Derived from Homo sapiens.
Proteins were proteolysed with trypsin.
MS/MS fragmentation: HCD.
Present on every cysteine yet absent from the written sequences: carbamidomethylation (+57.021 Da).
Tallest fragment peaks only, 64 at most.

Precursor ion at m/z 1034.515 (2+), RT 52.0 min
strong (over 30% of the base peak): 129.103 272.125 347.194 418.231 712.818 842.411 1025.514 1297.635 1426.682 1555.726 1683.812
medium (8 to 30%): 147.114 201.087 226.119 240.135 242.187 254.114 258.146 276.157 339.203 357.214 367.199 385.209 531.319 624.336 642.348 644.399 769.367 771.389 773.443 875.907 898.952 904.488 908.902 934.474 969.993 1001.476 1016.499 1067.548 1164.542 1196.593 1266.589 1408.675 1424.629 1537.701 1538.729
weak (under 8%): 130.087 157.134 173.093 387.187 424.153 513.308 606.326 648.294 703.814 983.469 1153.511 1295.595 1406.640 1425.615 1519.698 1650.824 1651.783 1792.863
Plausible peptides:
1) EAAIKEETEYMELLAAEK 99%
Intensity explained: 89%
Cleavages seen: 17 of 17
Protein's organism: Homo sapiens
Peak labels:
m/z 129.103: y1-18
m/z 130.087: y1-17
m/z 147.114: y1
m/z 173.093: a2
m/z 201.087: b2
m/z 242.187: int. IK
m/z 254.114: b3-18
m/z 258.146: y2-18
m/z 272.125: b3
m/z 276.157: y2
m/z 347.194: y3
m/z 357.214: a4
m/z 367.199: b4-18
m/z 385.209: b4
m/z 387.187: int. KEE
m/z 418.231: y4
m/z 424.153: int. EYM
m/z 513.308: b5
m/z 531.319: y5
m/z 624.336: b6-18
m/z 642.348: b6
m/z 644.399: y6
m/z 648.294: b11^2
m/z 703.814: b12-18^2
m/z 712.818: b12^2
m/z 769.367: b13^2
m/z 771.389: b7
m/z 773.443: y7
m/z 842.411: y14^2
m/z 898.952: y15^2
m/z 904.488: y8
m/z 934.474: y16^2
m/z 969.993: y17^2
m/z 983.469: b9-18
m/z 1001.476: b9
m/z 1025.514: parent-18^2
m/z 1067.548: y9
m/z 1164.542: b10
m/z 1196.593: y10
m/z 1295.595: b11
m/z 1297.635: y11
m/z 1408.675: y12-18
m/z 1424.629: b12
m/z 1426.682: y12
m/z 1519.698: b13-18
m/z 1537.701: b13
m/z 1555.726: y13
m/z 1683.812: y14
m/z 1792.863: b16